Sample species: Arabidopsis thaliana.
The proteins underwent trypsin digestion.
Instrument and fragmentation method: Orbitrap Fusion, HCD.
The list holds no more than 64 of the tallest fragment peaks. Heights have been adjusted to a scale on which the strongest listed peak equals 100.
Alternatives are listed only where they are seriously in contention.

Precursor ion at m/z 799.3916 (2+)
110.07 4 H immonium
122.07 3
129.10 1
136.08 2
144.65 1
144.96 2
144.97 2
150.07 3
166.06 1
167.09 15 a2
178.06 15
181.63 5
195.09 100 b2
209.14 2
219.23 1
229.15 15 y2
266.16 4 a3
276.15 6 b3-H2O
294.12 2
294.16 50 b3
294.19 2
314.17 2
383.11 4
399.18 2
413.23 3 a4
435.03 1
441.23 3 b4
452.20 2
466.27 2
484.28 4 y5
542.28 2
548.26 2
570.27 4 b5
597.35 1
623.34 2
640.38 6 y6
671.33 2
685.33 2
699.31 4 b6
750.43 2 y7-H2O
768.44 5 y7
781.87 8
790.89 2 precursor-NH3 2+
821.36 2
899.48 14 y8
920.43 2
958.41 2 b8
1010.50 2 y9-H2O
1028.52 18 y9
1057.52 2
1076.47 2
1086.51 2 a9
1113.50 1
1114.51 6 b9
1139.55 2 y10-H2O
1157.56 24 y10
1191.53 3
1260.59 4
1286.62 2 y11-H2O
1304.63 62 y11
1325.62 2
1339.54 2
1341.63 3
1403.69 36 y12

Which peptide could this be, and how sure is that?
* GHVFEEMQRPGTPL	0.99

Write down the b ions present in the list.
b2, b3, b4, b5, b6, b8 and b9.

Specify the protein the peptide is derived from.
Elongation factor 2 (LOS1, Q9ASR1), residues 753 to 766; number of other genes with the same peptide: 6.